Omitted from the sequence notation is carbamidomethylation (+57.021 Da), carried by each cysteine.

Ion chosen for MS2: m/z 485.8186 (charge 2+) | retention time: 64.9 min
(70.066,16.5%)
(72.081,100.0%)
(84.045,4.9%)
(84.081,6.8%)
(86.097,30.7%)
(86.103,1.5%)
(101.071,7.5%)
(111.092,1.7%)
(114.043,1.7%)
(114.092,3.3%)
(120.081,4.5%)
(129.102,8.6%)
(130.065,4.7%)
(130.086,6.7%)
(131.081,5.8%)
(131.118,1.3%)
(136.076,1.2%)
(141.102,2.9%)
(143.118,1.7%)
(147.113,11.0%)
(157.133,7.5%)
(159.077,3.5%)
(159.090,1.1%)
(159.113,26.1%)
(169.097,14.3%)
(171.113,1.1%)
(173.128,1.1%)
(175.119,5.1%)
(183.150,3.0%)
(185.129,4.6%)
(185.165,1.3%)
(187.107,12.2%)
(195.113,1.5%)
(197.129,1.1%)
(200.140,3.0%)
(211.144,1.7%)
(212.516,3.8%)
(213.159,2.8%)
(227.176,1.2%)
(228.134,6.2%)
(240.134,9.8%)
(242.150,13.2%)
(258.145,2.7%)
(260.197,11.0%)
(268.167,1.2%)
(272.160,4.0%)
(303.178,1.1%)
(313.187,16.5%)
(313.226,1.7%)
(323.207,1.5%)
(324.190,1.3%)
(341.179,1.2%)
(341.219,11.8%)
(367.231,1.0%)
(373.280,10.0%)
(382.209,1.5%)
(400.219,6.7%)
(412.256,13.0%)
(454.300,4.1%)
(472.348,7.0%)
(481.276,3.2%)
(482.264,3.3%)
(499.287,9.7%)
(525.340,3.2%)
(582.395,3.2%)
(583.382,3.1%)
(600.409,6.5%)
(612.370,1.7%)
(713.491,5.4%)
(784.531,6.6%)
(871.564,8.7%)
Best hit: VSALQVILK
Assignment confidence: 99%
Alternatives: none
Modified residues: none; Chemical formula: C45H83N11O12; Calculated mass: 969.6223 Da; Precursor mass error: +0.4 ppm; From protein: Elongation factor G (SAMN04488557_0824, A0A1I7MZ64); Position in protein: 126-134; Precursor neutral mass: 969.623 Da
Matched peaks: imm V = 72.081, imm Q-NH3 = 84.045, imm K-NH3 = 84.081, imm L/I = 86.097, imm Q = 101.071, y1-H2O = 129.102, y1-NH3 = 130.086, SA-CO internal = 131.081, y1 = 147.113, AL-CO internal = 157.133, SA internal = 159.077, a2 = 159.113, b2-H2O = 169.097, AL internal = 185.129, VI-CO internal = 185.165, b2 = 187.107, QV-CO internal = 200.140, VI internal = 213.159, IL internal = 227.176, QV internal = 228.134, b3-H2O = 240.134, LQ internal = 242.150, b3 = 258.145, y2 = 260.197, SAL internal = 272.160, ALQ internal = 313.187, LQV internal = 341.219, y3 = 373.280, SALQ internal = 400.219, ALQV internal = 412.256, LQVI internal = 454.300, y4 = 472.348, b5-H2O = 481.276, b5-NH3 = 482.264, b5 = 499.287, y5-NH3 = 583.382, y5 = 600.409, y6 = 713.491, y7 = 784.531, y8 = 871.564

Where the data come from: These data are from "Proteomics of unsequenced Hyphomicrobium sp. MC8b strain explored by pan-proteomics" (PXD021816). This sample is of Hyphomicrobium sp. MC8b origin. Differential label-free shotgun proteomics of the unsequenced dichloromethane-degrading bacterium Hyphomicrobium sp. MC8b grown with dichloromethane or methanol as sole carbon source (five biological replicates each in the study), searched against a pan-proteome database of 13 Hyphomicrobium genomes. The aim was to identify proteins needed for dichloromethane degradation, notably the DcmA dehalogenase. Experimental condition: strain: MC8b; material: cells; medium: mineral minimal medium; time: exponential phase; genome: PRJEB40967. Proteins were subjected to digestion with trypsin. The spectra were recorded on Q Exactive HF.